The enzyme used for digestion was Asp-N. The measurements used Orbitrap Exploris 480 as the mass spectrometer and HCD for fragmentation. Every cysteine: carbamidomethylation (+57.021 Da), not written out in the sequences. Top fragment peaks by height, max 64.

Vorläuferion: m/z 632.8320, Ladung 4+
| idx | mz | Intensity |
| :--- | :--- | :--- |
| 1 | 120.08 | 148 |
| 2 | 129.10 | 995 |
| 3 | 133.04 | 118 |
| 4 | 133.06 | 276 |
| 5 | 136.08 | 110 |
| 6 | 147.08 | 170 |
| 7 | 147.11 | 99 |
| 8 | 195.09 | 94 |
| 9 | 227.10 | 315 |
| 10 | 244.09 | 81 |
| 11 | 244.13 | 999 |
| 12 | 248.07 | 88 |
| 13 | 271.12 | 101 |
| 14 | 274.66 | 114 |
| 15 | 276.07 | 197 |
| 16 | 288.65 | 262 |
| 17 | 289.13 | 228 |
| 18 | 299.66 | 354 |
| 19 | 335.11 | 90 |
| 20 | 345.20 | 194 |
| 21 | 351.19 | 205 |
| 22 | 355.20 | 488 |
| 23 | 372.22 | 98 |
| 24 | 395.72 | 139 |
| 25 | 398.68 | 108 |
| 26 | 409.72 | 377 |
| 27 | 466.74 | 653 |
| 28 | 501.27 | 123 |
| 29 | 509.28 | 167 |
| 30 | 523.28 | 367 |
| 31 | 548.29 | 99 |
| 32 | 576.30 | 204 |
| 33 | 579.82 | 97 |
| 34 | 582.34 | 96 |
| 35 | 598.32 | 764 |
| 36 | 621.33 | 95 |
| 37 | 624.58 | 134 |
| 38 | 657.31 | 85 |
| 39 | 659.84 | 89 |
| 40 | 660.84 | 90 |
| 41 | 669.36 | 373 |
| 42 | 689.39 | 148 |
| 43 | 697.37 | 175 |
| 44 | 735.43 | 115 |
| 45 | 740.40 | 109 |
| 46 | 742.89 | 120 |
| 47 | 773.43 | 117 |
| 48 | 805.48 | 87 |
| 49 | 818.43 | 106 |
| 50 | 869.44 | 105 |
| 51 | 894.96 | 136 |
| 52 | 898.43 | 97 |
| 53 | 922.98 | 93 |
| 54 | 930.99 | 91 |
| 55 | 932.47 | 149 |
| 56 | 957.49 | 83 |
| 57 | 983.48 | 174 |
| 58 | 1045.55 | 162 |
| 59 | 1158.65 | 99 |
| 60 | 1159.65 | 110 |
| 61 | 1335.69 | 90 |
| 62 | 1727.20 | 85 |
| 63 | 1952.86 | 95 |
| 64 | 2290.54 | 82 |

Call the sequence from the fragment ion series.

The precursor, m/z 632.8320 with charge state 4+, has neutral mass 2527.299 Da.

y series read C-terminus first; origin at water plus a proton (19.018):
y1 147.08: +128.06 = Q
y2 244.13: +97.05 = P
y3 372.22: +128.09 = K
y4 501.27: +129.05 = E
y5 598.32: +97.05 = P
y6 669.36: +71.04 = A
y7 740.40: +71.04 = A
y8 869.44: +129.04 = E
y9 983.48: +114.04 = N
Mass difference, last y ion to MH+: 1544.83 = a stretch of undetermined residues

The b ions, taken from the N-terminus, build up from a proton (1.007):
b2 195.09: +194.08 = a gap, perhaps G + H
b3 351.19: +156.10 = R
b5 576.30: +225.11 = a gap, perhaps P + Q
b6 689.39: +113.09 = L/I
b7 818.43: +129.04 = E
b8 932.47: +114.04 = N
b9 1045.55: +113.08 = L/I

Joining the ladders at b 1045.55 and y 983.48: 500.28 = a stretch of undetermined residues

That gives [194.08 Da]R[225.11 Da]LENL[500.28 Da]NEAAPEKPQ; these steps do not settle the rest. Any L could be I.

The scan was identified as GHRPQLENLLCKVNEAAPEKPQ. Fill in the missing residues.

GH accounts for the 194.08 gap (calc. 194.080).
PQ accounts for the 225.11 gap (calc. 225.111).
LC(+57.02)KV accounts for the 500.28 gap (calc. 500.278).
The whole peptide comes to 2527.297 Da, against 2527.299 measured.

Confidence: almost certain, 99%
Ions assigned: {"244.13": "y2", "598.32": "y5", "466.74": "b8²⁺", "355.20": "y3-NH3", "409.72": "b7²⁺", "669.36": "y6", "523.28": "b9²⁺", "299.66": "y5²⁺", "227.10": "y2-NH3", "288.65": "b5²⁺", "289.13": "internal CK", "351.19": "b3", "576.30": "b5", "345.20": "b6²⁺", "983.48": "y9", "147.08": "y1", "1045.55": "b9", "932.47": "b8", "689.39": "b6", "894.96": "b15²⁺", "501.27": "y4", "133.04": "imm C(cam)", "740.40": "y7", "818.43": "b7", "869.44": "y8", "372.22": "y3", "579.82": "b10²⁺", "195.09": "b2", "659.84": "b11²⁺", "957.49": "b17-NH3²⁺", "244.09": "internal EN"}